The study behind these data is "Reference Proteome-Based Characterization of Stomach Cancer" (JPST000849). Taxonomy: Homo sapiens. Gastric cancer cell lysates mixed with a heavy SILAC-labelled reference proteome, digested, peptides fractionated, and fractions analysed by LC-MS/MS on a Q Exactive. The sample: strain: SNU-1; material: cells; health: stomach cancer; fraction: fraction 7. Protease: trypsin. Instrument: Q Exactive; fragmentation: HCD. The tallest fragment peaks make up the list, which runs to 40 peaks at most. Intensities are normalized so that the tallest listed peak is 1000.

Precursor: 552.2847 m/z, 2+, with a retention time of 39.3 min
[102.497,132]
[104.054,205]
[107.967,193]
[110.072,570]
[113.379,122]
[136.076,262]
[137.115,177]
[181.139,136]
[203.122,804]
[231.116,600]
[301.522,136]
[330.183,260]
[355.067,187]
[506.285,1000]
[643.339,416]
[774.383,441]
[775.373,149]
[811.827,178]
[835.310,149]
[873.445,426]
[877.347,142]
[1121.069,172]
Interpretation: MVVMHPMPR(+6) [secure, 99%]
Modifications: a heavy SILAC label on R9
Formula: C41[13C]6H80N14O10S3
Mass error: +0.3 ppm
Intensity explained: 71%
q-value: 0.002
From protein: Multifunctional protein CAD (CAD, P27708)
Protein's organism: Homo sapiens
Precursor neutral mass: 1102.555 Da
Residues whose order the peaks leave open: M1-V2, P6-P8
Explained peaks:
imm M: 104.05
imm H: 110.07
y_1: 181.14
a_2: 203.12
b_2: 231.12
b_3: 330.18
y_4: 506.29
y_5: 643.34
y_6: 774.38
y_7: 873.45